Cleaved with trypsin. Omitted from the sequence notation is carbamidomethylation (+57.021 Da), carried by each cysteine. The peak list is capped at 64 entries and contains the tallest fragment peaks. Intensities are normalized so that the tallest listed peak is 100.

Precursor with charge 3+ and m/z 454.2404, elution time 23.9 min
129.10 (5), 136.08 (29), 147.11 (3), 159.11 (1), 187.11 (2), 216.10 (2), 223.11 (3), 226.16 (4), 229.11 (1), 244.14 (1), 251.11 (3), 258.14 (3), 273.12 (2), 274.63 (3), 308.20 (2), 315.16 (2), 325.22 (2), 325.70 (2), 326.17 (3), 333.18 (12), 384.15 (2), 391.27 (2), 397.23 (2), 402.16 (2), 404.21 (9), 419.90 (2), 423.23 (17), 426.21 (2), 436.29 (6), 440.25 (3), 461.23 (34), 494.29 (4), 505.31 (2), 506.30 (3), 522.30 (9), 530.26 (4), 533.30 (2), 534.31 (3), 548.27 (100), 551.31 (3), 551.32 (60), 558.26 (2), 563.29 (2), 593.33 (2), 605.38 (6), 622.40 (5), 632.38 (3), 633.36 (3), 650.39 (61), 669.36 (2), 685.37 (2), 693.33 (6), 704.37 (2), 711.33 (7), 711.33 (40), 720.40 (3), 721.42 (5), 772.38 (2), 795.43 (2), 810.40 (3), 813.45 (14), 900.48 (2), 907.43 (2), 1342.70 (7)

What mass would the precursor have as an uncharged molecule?
From (m/z − 1.00728) × 3 we get 1359.699 Da.

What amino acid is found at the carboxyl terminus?
The residue is lysine (K).

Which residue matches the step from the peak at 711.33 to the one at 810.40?
Difference 99.07, in line with valine (V) (residue mass 99.07).

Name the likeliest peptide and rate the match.
KPPIDVYSGAGEK (confidence 0.99)

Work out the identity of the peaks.
- 548.27: y6
- 650.39: b6
- 551.32: b5
- 461.23: y5
- 136.08: imm(Y)
- 423.23: PPID internal
- 813.45: b7
- 333.18: y3
- 404.21: y4
- 522.30: PPIDV internal
- 711.33: y7
- 693.33: y7-H2O
- 436.29: b4
- 129.10: y1-H2O
- 622.40: a6
- 530.26: y6-H2O
- 226.16: b2
- 810.40: y8
- 258.14: y2-H2O
- 147.11: y1
- 274.63: y6^2
- 326.17: PID internal
- 632.38: b6-H2O
- 633.36: b6-NH3
- 533.30: b5-H2O
- 900.48: b8
- 907.43: y9-H2O
- 273.12: SGAG internal
- 325.70: b6^2
- 795.43: b7-H2O

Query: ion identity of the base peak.
That peak, m/z 548.27, is y6: the last 6 residues (SGAGEK), charge 1+.

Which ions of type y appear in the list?
y1, y3, y4, y5, y6, y7 and y8.

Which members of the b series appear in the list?
b2, b4, b5, b6, b7 and b8.

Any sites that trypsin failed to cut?
No missed sites.